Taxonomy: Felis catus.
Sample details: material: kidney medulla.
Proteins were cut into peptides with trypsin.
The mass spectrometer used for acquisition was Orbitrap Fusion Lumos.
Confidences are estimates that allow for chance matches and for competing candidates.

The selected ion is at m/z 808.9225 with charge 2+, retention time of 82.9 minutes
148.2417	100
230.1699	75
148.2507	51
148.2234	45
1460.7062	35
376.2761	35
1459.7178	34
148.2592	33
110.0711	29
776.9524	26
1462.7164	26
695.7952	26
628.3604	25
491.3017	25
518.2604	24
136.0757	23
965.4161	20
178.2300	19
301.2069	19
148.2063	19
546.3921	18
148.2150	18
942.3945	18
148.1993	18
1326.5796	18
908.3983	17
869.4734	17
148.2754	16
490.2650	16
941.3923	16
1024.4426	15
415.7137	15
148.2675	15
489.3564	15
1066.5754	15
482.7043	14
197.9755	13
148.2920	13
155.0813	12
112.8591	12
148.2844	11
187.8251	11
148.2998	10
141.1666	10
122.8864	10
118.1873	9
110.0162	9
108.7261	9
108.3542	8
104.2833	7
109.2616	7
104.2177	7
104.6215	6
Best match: (tmt)-AGC(cam)VMC(cam)GYLK(tmt) [99%]
Formula: C64[13C]8H119N15[15N]2O18S3 | Calculated mass: 1615.8290 Da | Bonds covered: 7 of 9 | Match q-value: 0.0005 | Neutral mass: 1615.830 Da | Stretches of unproven order: G2-C3, V4-M5
Annotation: 376.2761 -> y1 +K(tmt); 489.3564 -> y2 +L; 869.4734 -> y5 +C(cam)GY; 301.2069 -> b1 +(tmt)-A; 518.2604 -> b3 +GC(cam); 908.3983 -> b6 +VMC(cam); 965.4161 -> b7 +G; 490.2650 -> a3; 136.0757 -> imm. Y; 230.1699 -> tag ion